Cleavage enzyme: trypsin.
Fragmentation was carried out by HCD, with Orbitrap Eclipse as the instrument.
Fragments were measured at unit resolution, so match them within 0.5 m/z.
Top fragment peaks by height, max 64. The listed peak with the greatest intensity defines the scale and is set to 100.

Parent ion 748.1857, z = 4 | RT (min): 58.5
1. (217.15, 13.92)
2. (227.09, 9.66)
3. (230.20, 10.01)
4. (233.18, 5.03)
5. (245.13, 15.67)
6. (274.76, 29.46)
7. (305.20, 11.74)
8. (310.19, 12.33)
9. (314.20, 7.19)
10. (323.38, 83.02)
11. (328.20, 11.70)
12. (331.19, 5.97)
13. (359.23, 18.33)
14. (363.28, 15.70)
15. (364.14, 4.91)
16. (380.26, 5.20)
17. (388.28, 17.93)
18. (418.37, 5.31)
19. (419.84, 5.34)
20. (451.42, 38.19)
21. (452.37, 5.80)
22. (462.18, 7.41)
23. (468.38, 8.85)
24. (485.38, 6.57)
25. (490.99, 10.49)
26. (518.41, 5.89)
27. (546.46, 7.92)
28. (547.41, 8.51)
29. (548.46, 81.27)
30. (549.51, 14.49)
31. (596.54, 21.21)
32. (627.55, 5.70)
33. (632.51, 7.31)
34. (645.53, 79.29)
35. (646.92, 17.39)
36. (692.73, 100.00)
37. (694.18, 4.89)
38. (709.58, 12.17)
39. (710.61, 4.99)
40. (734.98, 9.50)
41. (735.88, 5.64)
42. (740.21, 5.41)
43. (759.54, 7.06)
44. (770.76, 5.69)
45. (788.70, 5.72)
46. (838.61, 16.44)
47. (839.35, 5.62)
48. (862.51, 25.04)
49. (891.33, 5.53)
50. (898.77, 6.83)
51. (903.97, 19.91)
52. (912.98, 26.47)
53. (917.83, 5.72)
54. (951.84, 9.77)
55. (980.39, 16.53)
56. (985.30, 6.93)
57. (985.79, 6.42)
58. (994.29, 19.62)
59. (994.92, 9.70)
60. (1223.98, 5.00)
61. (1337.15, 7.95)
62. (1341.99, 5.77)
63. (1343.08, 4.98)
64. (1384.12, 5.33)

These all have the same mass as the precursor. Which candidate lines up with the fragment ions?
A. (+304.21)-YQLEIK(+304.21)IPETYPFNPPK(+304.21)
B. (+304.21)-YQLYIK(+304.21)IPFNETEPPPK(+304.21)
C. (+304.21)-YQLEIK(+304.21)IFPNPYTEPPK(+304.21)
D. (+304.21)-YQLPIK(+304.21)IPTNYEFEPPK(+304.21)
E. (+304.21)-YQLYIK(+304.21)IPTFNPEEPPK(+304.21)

Answer: A ((+304.21)-YQLEIK(+304.21)IPETYPFNPPK(+304.21)). Compare the matched b and y ions: 17 for A, 9 for B, 12 for C, 8 for D and 11 for E.

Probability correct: 99%
Matched peaks: 274.76 = y2^2 | 323.38 = y3^2 | 380.26 = y4^2 | 451.42 = y1 | 452.37 = y1 M+1 | 468.38 = b1 | 548.46 = y2 | 549.51 = y2 M+1 | 596.54 = b2 | 627.55 = y3-H2O | 645.53 = y3 | 692.73 = b6^2 | 709.58 = b3 | 710.61 = b3 M+1 | 759.54 = y4 | 788.70 = b8-H2O^2 | 838.61 = b4 | 862.51 = b9^2 | 912.98 = b10^2 | 985.30 = b11-H2O^2 | 994.29 = b11^2